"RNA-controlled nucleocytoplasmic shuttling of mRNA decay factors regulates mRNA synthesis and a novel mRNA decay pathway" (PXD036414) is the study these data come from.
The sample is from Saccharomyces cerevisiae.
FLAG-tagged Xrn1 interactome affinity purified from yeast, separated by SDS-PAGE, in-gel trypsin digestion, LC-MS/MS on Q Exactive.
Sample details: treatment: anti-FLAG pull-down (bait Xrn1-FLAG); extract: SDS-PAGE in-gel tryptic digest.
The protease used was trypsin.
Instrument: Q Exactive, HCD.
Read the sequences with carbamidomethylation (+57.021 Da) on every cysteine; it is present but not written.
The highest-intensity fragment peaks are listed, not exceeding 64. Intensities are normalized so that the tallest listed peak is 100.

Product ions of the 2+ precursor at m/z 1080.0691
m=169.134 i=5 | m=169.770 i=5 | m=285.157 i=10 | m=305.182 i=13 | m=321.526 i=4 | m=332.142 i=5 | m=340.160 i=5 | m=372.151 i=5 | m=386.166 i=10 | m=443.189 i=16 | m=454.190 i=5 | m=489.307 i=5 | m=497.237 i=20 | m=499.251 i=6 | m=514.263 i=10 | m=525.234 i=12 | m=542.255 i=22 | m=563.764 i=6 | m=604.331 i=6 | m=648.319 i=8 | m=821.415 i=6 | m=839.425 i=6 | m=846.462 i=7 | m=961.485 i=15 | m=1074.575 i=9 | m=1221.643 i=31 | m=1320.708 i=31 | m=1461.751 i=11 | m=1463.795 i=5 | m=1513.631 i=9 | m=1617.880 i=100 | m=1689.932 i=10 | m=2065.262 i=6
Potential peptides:
- VAGENAPSIVFIDEIDAIGTK, 90%
Mods: none | Molecular formula: C96H155N23O33 | Mass error: +3.6 ppm | Cleavages seen: 9 of 20 | Protein match: 26S proteasome regulatory subunit 4 homolog (RPT2, P40327) | Order taken from the database: V1-A6, P7-I9, E14-I15, A17-I18, G19-K21
Ion assignments: 305.18 [y3] | 489.31 [y5] | 604.33 [y6] | 846.46 [y8] | 961.49 [y9] | 1074.58 [y10] | 1221.64 [y11] | 1320.71 [y12] | 1617.88 [y15] | 542.26 [b6] | 839.43 [b9] | 454.19 [b5-17] | 525.23 [b6-17] | 821.42 [b9-18] | 514.26 [a6] | 372.15 [int. AGEN]